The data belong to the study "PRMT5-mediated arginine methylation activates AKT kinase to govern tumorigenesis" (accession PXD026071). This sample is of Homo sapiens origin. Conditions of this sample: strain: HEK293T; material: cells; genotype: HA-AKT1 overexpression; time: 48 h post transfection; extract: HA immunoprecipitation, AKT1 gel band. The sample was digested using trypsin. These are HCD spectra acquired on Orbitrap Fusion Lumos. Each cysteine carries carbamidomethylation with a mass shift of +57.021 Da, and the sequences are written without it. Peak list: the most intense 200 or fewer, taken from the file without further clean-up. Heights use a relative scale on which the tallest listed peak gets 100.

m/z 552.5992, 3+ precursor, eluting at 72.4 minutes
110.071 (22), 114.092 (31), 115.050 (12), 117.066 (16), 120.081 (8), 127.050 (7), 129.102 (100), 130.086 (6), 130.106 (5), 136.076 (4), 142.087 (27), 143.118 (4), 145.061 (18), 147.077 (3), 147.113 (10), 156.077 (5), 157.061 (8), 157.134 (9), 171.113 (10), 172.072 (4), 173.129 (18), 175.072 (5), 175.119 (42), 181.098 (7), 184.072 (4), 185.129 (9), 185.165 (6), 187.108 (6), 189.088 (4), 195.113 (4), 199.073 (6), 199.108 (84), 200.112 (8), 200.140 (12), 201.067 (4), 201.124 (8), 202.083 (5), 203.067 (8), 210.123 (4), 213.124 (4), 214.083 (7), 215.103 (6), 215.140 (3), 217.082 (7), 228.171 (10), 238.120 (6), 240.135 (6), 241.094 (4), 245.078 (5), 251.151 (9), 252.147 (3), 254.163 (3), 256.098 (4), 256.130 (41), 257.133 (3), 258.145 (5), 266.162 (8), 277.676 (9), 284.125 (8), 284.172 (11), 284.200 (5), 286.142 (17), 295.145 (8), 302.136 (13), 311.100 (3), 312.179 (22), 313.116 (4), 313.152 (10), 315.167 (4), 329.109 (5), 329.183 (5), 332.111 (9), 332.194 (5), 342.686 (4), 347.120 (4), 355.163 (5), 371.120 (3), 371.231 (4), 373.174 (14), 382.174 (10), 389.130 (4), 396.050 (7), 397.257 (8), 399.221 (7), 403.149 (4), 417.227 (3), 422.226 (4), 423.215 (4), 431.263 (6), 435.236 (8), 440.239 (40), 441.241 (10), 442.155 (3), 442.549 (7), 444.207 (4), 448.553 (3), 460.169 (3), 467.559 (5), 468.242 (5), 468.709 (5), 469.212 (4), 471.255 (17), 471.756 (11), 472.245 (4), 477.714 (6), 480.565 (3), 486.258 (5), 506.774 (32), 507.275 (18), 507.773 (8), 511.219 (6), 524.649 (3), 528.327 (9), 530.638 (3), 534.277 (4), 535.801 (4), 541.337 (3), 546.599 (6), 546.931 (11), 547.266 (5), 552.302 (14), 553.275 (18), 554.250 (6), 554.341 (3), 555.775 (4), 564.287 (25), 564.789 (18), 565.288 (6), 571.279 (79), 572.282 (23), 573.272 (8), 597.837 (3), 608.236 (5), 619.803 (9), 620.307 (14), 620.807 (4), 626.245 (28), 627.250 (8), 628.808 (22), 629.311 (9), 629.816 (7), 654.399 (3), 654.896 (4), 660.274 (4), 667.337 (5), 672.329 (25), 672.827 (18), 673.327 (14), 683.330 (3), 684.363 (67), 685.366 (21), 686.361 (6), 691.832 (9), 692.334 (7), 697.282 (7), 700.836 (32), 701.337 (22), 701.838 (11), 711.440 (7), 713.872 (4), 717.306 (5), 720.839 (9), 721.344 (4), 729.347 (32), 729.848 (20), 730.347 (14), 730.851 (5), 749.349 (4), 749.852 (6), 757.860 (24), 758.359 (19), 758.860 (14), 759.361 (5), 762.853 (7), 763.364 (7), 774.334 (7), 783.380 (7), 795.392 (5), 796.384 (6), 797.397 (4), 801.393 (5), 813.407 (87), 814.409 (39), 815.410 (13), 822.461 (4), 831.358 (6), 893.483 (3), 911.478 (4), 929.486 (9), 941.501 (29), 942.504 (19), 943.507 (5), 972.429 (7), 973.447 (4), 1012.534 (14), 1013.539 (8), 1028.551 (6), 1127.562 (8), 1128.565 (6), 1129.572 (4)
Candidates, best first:
  [+27.9949]-LGGGSEDAKEIMQHR (prob. 90%)
PTMs: formylation on the N-terminus
Molecular formula: C67H110N22O25S
Theoretical neutral mass: 1654.7733 Da
Error: +1.5 ppm
Explained intensity: 71%
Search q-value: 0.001
Protein: RAC-alpha serine/threonine-protein kinase (AKT1, P31749)
Taxon: Homo sapiens
Neutral mass: 1654.776 Da
Residues the ladder does not order: none
Ions assigned: H immonium (110.071); a1 (114.092); GG internal (115.050); GS-CO internal (117.066); GS-H2O internal (127.050); b1 (142.087); GS internal (145.061); a2 (171.113); GGG internal (172.072); y1 (175.119); b2-H2O (181.098); GGS-H2O internal (184.072); SE-CO internal (189.088); SE-H2O internal (199.073); b2 (199.108); b2 M+1 (200.112); AK internal (200.140); GGS internal (202.083); SE internal (217.082); b3-H2O (238.120); KE-H2O internal (240.135); ED internal (245.078); b3 (256.130); b3 M+1 (257.133); KE internal (258.145); y4 2+ (286.142); b4-H2O (295.145); y2 (312.179); b4 (313.152); DAK internal (315.167); AKE internal (329.183); SED internal (332.111); y5 2+ (342.686); KEI internal (371.231); b5-H2O (382.174); GSED internal (389.130); SEDA internal (403.149); y3-H2O (422.226); y3-NH3 (423.215); y3 (440.239); y3 M+1 (441.241); EDAK internal (444.207); y12 3+ (467.559); y7 2+ (471.255); y7 2+ M+1 (471.756); b10-H2O 2+ (477.714); y8 2+ (506.774); y8 2+ M+1 (507.275); y8 2+ M+2 (507.773); b6-H2O (511.219); parent-H2O 3+ (546.599); parent-H2O 3+ M+1 (546.931); parent-H2O 3+ M+2 (547.266); y4-NH3 (554.250); y9-NH3 2+ (555.775); y9 2+ (564.287); y9 2+ M+1 (564.789); y9 2+ M+2 (565.288); y4 (571.279); y4 M+1 (572.282); y10-H2O 2+ (619.803); y10-H2O 2+ M+1 (620.307); y10-H2O 2+ M+2 (620.807); b7-H2O (626.245); b7-H2O M+1 (627.250); y10 2+ (628.808); y10 2+ M+1 (629.311); y10 2+ M+2 (629.816); y5-NH3 (667.337); y11 2+ (672.329); y11 2+ M+1 (672.827); y11 2+ M+2 (673.327); y5 (684.363); y5 M+1 (685.366); y12-H2O 2+ (691.832); y12-H2O 2+ M+1 (692.334); b8-H2O (697.282); y12 2+ (700.836); y12 2+ M+1 (701.337); y12 2+ M+2 (701.838); y13-NH3 2+ (720.839); y13-NH3 2+ M+1 (721.344); y13 2+ (729.347); y13 2+ M+1 (729.848); y13 2+ M+2 (730.347); y13 2+ M+3 (730.851); y14-NH3 2+ (749.349); y14-NH3 2+ M+1 (749.852); y14 2+ (757.860); y14 2+ M+1 (758.359); y14 2+ M+2 (758.860); y14 2+ M+3 (759.361); y6-H2O (795.392); y6-NH3 (796.384); y6 (813.407); y6 M+1 (814.409); y6 M+2 (815.410); y7 (941.501); y7 M+1 (942.504); y7 M+2 (943.507); b10 (972.429); y8 (1012.534); y8 M+1 (1013.539); y9 (1127.562); y9 M+1 (1128.565); y9 M+2 (1129.572)